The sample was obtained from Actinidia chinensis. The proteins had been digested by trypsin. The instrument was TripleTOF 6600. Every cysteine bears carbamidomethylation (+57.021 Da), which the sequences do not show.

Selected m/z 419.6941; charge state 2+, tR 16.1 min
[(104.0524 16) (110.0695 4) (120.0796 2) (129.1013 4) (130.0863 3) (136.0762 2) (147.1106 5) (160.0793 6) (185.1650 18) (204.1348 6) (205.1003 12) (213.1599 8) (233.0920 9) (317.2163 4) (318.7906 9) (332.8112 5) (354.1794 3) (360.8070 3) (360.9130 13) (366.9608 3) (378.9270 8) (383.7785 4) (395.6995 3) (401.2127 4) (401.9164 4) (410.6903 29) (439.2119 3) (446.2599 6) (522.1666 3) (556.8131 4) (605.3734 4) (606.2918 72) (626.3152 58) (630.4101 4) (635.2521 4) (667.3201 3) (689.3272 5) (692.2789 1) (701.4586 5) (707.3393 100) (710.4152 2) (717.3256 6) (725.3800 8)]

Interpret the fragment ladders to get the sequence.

Precursor: m/z 419.6941; charge: 2+; neutral mass: 837.374 Da.

Starting from water plus a proton (19.018), the y series reads from the C-terminus:
y1 147.1106: +128.0928 = K
y2 204.1348: +57.0242 = G
y3 317.2163: +113.0815 = L/I
y4 446.2599: +129.0436 = E
y5 606.2918: +160.0319 = C(+57.02)
y6 707.3393: +101.0475 = T
Remaining mass between the last y ion and MH+: 131.04 = M

b-ion ladder, read starting at the N-terminus, from a single proton (1.007):
b2 233.0920: +232.0847 = a gap, perhaps M + T
b4 522.1666: +289.0746 = a gap, perhaps C(+57.02) + E
b5 635.2521: +113.0855 = L/I
b6 692.2789: +57.0268 = G
Whole peptide (MH+, less water) minus the last b ion: 128.09 = K

It matches MTCEIGK, which is 837.372 Da by calculation. The ladders do not distinguish L from I.

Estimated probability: 99%
Assigned peaks: 104.0524 = imm. M; 129.1013 = y1-H2O; 130.0863 = y1-NH3; 147.1106 = y1; 204.1348 = y2; 205.1003 = a2; 233.0920 = b2; 317.2163 = y3; 354.1794 = y6++; 410.6903 = prec-H2O++; 446.2599 = y4; 522.1666 = b4; 606.2918 = y5; 635.2521 = b5; 689.3272 = y6-H2O; 692.2789 = b6; 707.3393 = y6